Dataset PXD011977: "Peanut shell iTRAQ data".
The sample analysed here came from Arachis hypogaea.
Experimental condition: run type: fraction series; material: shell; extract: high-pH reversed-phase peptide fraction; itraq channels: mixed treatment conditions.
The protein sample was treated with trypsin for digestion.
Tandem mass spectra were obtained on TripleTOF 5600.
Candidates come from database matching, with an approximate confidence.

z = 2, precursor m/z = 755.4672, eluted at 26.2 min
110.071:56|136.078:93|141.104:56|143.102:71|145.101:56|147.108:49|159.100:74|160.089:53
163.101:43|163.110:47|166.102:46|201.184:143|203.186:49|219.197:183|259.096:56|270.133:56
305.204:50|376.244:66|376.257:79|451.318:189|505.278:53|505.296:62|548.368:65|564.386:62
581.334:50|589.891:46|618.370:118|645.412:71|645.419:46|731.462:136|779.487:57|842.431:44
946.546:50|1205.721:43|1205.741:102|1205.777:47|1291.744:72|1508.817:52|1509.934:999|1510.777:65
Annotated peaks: 451.318 is y1 +K[+304.2054], 779.487 is y4 +SQI, 376.244 is b1 +[+304.2054]-A, 505.296 is b2 +E, 618.370 is b3 +L, 731.462 is b4 +I, 946.546 is b6 +SQ, 1509.934 is precursor
Suggested sequence: [+304.2054]-AELISQIK[+304.2054]
Probability correct: 95%
Modifications: an iTRAQ 8-plex tag on the N-terminus and an iTRAQ 8-plex tag on K8; Formula: C54[13C]14H120N16[15N]2O19; Theoretical neutral mass: 1508.9388 Da; Explained intensity: 45%; Precursor neutral mass: 1508.920 Da; Order taken from the database: S5-Q6